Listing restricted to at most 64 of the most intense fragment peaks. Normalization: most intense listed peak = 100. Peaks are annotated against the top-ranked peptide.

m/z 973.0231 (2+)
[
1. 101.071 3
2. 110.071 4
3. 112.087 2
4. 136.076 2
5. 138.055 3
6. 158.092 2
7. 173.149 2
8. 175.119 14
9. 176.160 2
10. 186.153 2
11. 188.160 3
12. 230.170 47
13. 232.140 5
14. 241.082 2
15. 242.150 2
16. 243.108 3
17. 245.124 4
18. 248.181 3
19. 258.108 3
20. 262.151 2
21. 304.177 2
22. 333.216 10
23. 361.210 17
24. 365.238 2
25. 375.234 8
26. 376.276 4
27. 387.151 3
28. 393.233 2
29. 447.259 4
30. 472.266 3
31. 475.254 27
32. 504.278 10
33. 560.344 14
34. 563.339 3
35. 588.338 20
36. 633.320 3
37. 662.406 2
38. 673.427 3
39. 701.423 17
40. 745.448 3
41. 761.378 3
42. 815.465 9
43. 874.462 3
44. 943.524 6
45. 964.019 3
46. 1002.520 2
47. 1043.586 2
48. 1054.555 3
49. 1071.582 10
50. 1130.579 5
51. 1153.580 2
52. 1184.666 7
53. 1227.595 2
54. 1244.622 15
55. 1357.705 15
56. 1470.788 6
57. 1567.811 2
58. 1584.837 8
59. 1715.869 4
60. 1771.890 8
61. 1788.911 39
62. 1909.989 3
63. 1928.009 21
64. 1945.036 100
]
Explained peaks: [(101.071, "Imm-Q"), (112.087, "Imm-R-NH3"), (158.092, "y1-NH3"), (175.119, "y1"), (230.170, "tag ion"), (242.150, "QI internal"), (243.108, "NQ internal"), (245.124, "y2-NH3"), (258.108, "QE internal"), (262.151, "y2"), (333.216, "a1"), (361.210, "b1"), (375.234, "y3"), (387.151, "QEE internal"), (447.259, "a2"), (475.254, "b2"), (504.278, "y4"), (560.344, "a3"), (588.338, "b3"), (633.320, "y5"), (673.427, "a4"), (701.423, "b4"), (761.378, "y6"), (815.465, "b5"), (874.462, "y7"), (943.524, "b6"), (964.019, "precursor-H2O^2"), (1002.520, "y8"), (1043.586, "a7"), (1054.555, "b7-NH3"), (1071.582, "b7"), (1130.579, "y9"), (1184.666, "b8"), (1227.595, "y10-NH3"), (1244.622, "y10"), (1357.705, "y11"), (1470.788, "y12"), (1567.811, "y13-NH3"), (1584.837, "y13"), (1945.036, "precursor")]
Possible peptides:
* [+229.1629]-MNLLNQQIQEELSR (confidence 0.99)
Calculated monoisotopic mass: 1944.0302 Da
Mass error: +0.8 ppm
Matched intensity: 76%
Backbone bonds with an ion: 13 of 13
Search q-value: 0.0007
Measured neutral mass: 1944.032 Da
Residues the ladder does not order: none

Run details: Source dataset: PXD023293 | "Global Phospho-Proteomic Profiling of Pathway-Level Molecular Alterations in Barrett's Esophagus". This sample is of Homo sapiens origin. For digestion, trypsin was used. The peptides were measured on Q Exactive HF-X. The peak lists were processed by MaxQuant, which moves fragments of known charge to their 1+ m/z.